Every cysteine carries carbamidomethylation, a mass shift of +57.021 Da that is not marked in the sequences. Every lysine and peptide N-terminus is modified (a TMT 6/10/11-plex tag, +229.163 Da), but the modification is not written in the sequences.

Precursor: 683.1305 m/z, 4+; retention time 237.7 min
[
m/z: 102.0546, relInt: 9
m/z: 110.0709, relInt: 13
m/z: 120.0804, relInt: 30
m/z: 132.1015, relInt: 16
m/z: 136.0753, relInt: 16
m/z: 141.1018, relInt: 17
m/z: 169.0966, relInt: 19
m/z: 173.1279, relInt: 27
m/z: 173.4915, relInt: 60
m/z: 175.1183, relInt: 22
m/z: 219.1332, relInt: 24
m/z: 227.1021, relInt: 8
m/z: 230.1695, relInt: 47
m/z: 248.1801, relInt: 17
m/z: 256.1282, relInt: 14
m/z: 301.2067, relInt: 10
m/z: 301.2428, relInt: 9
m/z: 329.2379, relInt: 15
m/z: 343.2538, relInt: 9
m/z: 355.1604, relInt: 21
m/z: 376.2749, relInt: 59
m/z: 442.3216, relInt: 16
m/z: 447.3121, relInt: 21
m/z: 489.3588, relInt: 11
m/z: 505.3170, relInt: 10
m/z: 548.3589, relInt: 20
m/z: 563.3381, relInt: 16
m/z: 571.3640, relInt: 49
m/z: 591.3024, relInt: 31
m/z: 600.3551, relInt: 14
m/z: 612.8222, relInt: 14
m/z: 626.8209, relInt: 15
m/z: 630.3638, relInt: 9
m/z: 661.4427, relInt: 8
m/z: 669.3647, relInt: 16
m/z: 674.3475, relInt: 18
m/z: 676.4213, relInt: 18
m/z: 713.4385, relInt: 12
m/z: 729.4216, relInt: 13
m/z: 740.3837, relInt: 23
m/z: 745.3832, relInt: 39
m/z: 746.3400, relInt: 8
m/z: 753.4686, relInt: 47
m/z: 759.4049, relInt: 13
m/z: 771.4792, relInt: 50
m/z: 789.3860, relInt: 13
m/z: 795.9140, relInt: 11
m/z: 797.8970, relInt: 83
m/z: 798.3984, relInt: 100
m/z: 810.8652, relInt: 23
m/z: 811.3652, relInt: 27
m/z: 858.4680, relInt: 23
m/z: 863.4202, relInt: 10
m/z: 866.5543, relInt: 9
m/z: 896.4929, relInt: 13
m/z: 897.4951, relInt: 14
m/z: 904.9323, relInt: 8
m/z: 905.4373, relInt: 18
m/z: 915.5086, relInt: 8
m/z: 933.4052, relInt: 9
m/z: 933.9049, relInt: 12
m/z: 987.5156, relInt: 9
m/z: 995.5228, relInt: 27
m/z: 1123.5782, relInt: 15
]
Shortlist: {"VLELSIPASPEQIQHLAGEIAER": 0.99}
Molecular formula: C118[13C]4H202N31[15N]O38; Precursor mass error: -1.2 ppm
Peak identities:
175.1183 → y1
674.3475 → y6
745.3832 → y7
858.4680 → y8
995.5228 → y9
1123.5782 → y10
795.9140 → y14++
329.2379 → b1
442.3216 → b2
571.3640 → b3
771.4792 → b5
753.4686 → b5-H2O
866.5543 → b6-H2O
301.2428 → a1
256.1282 → internal-PAS
355.1604 → internal-PEQ
102.0546 → imm. E
110.0709 → imm. H
230.1695 → whole tag

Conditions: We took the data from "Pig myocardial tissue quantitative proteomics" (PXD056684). The sample under study is from Sus scrofa domesticus. The proteins had been digested by trypsin. The fragmentation method was HCD, and the measurements were made on Orbitrap Fusion.